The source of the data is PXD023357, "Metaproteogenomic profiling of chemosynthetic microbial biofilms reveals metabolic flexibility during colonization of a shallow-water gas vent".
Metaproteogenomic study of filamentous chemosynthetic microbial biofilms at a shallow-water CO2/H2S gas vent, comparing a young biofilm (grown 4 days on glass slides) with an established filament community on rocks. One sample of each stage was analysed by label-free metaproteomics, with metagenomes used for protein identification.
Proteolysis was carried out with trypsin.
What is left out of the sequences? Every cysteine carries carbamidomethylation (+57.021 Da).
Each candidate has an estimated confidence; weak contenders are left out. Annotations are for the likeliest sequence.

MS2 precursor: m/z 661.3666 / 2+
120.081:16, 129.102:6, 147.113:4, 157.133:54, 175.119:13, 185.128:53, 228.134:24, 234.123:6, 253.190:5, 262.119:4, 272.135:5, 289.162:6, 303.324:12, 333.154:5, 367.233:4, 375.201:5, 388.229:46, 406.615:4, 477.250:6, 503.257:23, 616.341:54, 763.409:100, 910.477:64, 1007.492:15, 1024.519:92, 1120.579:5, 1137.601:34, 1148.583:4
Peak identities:
* 120.081 = F immonium
* 157.133 = a2
* 175.119 = y1
* 185.128 = b2
* 228.134 = internal IN
* 234.123 = internal NF-28
* 262.119 = internal NF
* 272.135 = y2-17
* 289.162 = y2
* 375.201 = internal INF
* 388.229 = y3
* 503.257 = y4
* 616.341 = y5
* 763.409 = y6
* 910.477 = y7
* 1007.492 = y8-17
* 1024.519 = y8
* 1120.579 = y9-17
* 1137.601 = y9
Putative peptide: ALINFFLDVNR
Confidence: 0.99
Precursor mass error: -0.3 ppm | Intensity explained: 92% | Backbone bonds with an ion: 9 of 10 | Residues whose order the peaks leave open: A1-L2